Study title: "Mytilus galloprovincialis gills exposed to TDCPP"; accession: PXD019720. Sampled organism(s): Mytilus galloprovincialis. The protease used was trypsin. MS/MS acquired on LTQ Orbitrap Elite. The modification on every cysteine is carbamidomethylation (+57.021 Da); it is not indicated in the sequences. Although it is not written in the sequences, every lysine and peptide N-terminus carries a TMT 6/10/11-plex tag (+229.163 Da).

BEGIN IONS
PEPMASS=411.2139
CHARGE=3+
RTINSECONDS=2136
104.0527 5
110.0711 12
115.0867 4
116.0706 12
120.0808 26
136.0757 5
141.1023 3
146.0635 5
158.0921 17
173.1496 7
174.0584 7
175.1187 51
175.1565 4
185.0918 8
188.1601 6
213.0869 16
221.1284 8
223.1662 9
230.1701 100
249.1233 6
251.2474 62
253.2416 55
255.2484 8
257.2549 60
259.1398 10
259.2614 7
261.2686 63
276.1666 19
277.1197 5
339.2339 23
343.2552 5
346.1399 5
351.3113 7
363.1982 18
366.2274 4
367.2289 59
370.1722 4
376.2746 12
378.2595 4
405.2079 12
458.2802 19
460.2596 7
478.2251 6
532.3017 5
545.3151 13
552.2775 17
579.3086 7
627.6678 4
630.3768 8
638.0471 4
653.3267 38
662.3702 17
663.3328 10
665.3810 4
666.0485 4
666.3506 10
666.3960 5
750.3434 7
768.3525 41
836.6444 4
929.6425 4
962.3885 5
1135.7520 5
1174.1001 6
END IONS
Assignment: HPDTFETR (prob. 0.99)
Modifications: only the fixed ones | Molecular formula: C51[13C]4H83N14[15N]O17 | Calculated monoisotopic mass: 1230.6196 Da | Precursor error: +0.2 ppm | Source protein: Cysteine desulfurase (MGAL_10B085461, A0A8B6GZT3) | Order not shown by the fragments: none
Fragment matches: 175.12 y(1), 276.17 y(2), 405.21 y(3), 552.28 y(4), 653.33 y(5), 768.35 y(6), 367.23 b(1), 579.31 b(3), 158.09 y(1)-NH3, 259.14 y(2)-NH3, 750.34 y(6)-H2O, 339.23 a(1), 110.07 immonium H, 120.08 immonium F, 230.17 intact tag